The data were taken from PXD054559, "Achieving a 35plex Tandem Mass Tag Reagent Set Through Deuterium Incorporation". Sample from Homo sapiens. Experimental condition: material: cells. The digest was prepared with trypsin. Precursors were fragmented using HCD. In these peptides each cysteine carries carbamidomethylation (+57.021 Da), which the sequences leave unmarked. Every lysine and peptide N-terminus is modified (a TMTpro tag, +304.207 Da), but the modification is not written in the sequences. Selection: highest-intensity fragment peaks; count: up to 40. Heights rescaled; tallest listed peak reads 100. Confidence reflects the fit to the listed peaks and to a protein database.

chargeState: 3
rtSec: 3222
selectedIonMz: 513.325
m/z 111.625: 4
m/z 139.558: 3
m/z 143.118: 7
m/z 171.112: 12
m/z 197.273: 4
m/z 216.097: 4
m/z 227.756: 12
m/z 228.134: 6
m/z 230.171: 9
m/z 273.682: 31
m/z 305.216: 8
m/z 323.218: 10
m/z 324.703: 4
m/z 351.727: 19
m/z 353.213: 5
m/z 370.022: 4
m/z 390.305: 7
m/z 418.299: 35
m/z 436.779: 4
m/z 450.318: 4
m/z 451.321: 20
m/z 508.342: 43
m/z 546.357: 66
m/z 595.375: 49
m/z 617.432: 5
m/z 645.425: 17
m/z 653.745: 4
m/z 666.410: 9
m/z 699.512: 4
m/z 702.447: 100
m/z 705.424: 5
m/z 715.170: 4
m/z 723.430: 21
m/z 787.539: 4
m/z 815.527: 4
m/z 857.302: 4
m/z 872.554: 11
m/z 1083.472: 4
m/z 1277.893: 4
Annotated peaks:
451.321 y1+ +K
508.342 y2+ +G
595.375 y3+ +S
666.410 y4+ +A
723.430 y5+ +G
418.299 b1+ +I
546.357 b2+ +Q
645.425 b3+ +V
702.447 b4+ +G
815.527 b5+ +L
872.554 b6+ +G
324.703 y4-H2O++
705.424 y5-H2O+
353.213 y5-H2O++
390.305 a1+
617.432 a3+
787.539 a5+
143.118 GL-CO internal
171.112 GL internal
216.097 GAS internal
228.134 QV internal
305.216 tag ion
Hits:
1) IQVGLGASGK, probability 0.99
Elemental formula: C56[13C]14H122N14[15N]4O19
Explained intensity: 78%
Bond coverage: 9 of 9
Protein match: Cullin-7 (CUL7, Q14999)
Location: 1340-1349
Order not fixed by the main ion series: none